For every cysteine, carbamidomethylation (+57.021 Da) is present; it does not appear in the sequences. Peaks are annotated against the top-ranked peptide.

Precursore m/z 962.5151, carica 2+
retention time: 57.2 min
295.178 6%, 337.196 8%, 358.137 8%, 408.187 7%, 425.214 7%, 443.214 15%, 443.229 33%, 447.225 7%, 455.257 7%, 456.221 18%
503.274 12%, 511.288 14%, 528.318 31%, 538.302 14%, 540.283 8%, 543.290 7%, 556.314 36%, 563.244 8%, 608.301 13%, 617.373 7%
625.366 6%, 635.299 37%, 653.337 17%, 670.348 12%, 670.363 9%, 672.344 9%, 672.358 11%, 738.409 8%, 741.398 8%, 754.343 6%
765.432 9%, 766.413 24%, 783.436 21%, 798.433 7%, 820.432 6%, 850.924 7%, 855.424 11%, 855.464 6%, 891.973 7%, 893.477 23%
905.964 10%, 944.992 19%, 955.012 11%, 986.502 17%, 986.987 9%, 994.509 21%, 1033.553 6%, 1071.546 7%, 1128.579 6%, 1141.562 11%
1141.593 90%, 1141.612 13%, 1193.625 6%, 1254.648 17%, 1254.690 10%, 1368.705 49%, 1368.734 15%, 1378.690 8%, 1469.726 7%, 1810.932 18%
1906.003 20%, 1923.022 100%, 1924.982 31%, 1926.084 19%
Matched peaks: 503.274 (y4), 893.477 (y7), 994.509 (y8), 1141.593 (y9), 1254.690 (y10), 1368.705 (y11), 741.398 (y12^2), 798.433 (y13^2), 1810.932 (y15), 905.964 (y15^2), 443.229 (b4), 556.314 (b5), 670.348 (b6), 783.436 (b7), 425.214 (b4-H2O), 538.302 (b5-H2O), 653.337 (b6-NH3), 765.432 (b7-H2O), 766.413 (b7-NH3), 1128.579 (b10-NH3), 456.221 (int(NNIN))
ID: ITNNINIFTNYIQDIK
ID confidence: 99%
Precursor mass error: +2.8 ppm | Matched intensity: 43%

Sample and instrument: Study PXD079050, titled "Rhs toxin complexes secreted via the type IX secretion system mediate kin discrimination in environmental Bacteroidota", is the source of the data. Material from Chryseobacterium nematophagum was analysed. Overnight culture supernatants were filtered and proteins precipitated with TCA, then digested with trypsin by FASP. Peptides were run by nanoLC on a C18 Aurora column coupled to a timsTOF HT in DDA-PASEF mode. The sample: material: culture supernatant (secreted proteins); time: overnight culture; extract: TCA precipitation. Enzyme used for proteolysis: trypsin. Measured on timsTOF HT.